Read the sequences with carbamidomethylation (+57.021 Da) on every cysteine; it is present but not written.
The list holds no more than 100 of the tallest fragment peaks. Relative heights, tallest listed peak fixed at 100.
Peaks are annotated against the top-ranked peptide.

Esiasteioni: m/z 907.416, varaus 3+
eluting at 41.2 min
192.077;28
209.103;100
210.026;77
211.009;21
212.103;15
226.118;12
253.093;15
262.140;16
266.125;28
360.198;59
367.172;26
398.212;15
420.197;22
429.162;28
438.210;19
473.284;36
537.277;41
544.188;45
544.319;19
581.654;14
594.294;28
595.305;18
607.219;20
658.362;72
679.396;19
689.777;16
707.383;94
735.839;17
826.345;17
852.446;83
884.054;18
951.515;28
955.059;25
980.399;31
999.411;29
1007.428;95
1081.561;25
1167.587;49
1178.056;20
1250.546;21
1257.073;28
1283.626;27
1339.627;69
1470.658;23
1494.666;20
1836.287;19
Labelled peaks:
- 209.103: b2
- 266.125: b3
- 360.198: y4
- 367.172: b4
- 398.212: y8²⁺
- 420.197: b5-H2O
- 429.162: int. PSED
- 438.210: b5
- 473.284: y5
- 537.277: b6
- 544.188: int. PSEDD
- 544.319: y6
- 594.294: b7
- 658.362: y7
- 707.383: b8
- 735.839: y15²⁺
- 852.446: y9
- 951.515: y10
- 1007.428: y20²⁺
- 1167.587: y12
- 1339.627: y14
- 1470.658: y15
Peptide call: AHGTAVGLPSEDDMGN[Deamidated]SEVGHNALGAGR (confident, 98%)
Modifications: deamidation on N16
Molecular formula: C110H174N36O43S
Calculated mass: 2719.2256 Da
Intensity explained: 64%
Bond coverage: 17 of 27
Precursor neutral mass: 2719.226 Da
Order taken from the database: A1-H2, P9-D13, G15-N16, S17-E18, G25-R28

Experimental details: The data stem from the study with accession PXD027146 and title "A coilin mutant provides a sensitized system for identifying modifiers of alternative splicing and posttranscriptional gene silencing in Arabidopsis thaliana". The sample was sourced from Arabidopsis thaliana. Recorded for this sample: strain: Col-0; material: seedlings; time: 2 weeks old. Proteolysis: trypsin. Peptides were fragmented with HCD and the spectra were recorded on Q Exactive.